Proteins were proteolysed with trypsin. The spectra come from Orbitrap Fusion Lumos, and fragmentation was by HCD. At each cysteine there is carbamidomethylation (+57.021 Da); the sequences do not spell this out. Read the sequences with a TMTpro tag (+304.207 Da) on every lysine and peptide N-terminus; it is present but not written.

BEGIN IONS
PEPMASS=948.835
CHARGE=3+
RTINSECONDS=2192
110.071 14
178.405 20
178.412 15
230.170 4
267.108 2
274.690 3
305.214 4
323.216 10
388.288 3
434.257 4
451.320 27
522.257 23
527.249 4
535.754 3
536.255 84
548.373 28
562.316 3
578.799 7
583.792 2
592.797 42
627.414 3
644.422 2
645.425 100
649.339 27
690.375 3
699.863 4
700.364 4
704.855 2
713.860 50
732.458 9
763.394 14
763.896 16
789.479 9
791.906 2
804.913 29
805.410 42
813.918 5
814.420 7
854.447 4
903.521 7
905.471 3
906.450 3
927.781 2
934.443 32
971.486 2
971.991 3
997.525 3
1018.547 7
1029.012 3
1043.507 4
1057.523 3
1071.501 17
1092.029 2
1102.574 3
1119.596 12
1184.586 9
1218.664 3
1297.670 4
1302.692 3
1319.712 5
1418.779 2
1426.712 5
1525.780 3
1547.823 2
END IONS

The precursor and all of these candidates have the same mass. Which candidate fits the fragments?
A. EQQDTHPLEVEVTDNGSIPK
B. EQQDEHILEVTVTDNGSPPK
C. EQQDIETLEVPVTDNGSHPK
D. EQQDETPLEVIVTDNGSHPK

B fits best. The number of matched b and y ions is 10 for A, 30 for B, 7 for C and 8 for D.

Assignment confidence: 99%
Annotated peaks: {"Imm-H": 110.071, "internal EH": 267.108, "y2^2": 274.690, "tag ion": 305.214, "y3^2": 323.216, "b1": 434.257, "y1": 451.320, "b6-H2O^2": 527.249, "b6^2": 536.255, "y2": 548.373, "b2": 562.316, "b7-H2O^2": 583.792, "b7^2": 592.797, "y3-H2O": 627.414, "y3": 645.425, "b8^2": 649.339, "b3": 690.375, "b9-H2O^2": 704.855, "b9^2": 713.860, "y4": 732.458, "b10^2": 763.394, "b10^2 13C": 763.896, "y5": 789.479, "b11-H2O^2": 804.913, "b11-H2O^2 13C": 805.410, "b11^2": 813.918, "b11^2 13C": 814.420, "b12-H2O^2": 854.447, "y6": 903.521, "b13-NH3^2": 905.471, "a5": 906.450, "b5": 934.443, "b14^2": 971.486, "b14^2 13C": 971.991, "y7": 1018.547, "a6": 1043.507, "b6": 1071.501, "b17-NH3^2": 1092.029, "y8-NH3": 1102.574, "y8": 1119.596, "b7": 1184.586, "y9": 1218.664, "b8": 1297.670, "y10-NH3": 1302.692, "y10": 1319.712, "y11": 1418.779, "b9": 1426.712, "b10": 1525.780, "y12": 1547.823}